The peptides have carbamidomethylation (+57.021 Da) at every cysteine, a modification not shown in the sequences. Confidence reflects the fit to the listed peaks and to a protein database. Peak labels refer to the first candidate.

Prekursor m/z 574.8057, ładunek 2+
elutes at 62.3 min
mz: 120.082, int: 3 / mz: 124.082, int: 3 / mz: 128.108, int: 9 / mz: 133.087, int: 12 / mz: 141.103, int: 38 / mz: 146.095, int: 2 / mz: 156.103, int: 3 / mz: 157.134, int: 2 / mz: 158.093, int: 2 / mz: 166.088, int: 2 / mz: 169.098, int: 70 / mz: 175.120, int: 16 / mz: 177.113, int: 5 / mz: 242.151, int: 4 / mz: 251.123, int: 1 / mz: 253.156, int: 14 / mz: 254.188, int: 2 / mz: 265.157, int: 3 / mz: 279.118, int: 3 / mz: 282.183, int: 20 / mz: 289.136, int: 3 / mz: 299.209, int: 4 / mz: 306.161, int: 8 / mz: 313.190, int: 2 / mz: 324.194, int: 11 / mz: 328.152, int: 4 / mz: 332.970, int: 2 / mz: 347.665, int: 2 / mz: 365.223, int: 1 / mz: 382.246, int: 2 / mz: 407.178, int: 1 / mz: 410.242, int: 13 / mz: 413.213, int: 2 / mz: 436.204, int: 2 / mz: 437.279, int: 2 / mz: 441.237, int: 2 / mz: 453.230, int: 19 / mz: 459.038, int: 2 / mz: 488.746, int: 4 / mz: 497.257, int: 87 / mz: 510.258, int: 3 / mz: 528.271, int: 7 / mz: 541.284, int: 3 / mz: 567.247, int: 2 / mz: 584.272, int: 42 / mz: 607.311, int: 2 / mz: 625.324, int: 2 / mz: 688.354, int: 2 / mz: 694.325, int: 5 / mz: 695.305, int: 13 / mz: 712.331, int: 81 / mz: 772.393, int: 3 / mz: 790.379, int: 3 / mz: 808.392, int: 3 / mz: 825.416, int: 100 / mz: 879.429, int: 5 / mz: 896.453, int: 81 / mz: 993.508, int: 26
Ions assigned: 825.416 is y6, 497.257 is y8^2, 896.453 is y7, 712.331 is y5, 169.098 is int. PA, 584.272 is y4, 141.103 is int. PA-CO, 993.508 is y8, 282.183 is int. PAL, 453.230 is y3, 175.120 is y1, 253.156 is b2, 410.242 is int. PALQ, 695.305 is y5-NH3, 324.194 is b3, 128.108 is a1, 306.161 is y2, 879.429 is y7-NH3, 242.151 is int. LQ, 488.746 is y8-NH3^2, 120.082 is Imm-F, 289.136 is y2-NH3, 808.392 is y6-NH3, 541.284 is int. PALQM, 156.103 is b1, 279.118 is int. MF, 436.204 is y3-NH3, 567.247 is y4-NH3, 688.354 is int. PALQMF, 413.213 is y6^2, 313.190 is int. ALQ, 158.093 is y1-NH3, 437.279 is b4, 407.178 is int. QMF, 251.123 is int. MF-CO
Likeliest peptide: [+42.0106]-LPALQMFMR (prob. 99%)
Modifications: acetylation on the N-terminus | Chemical formula: C52H85N13O12S2 | Monoisotopic mass: 1147.5882 Da | Precursor error: +7.5 ppm | Cleavages seen: 8 of 8 | Taxon: Homo sapiens | Neutral mass: 1147.597 Da | Stretches of unproven order: none

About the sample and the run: The sample was sourced from Homo sapiens. Digestion of the proteins employed trypsin. Precursor fragmentation: HCD.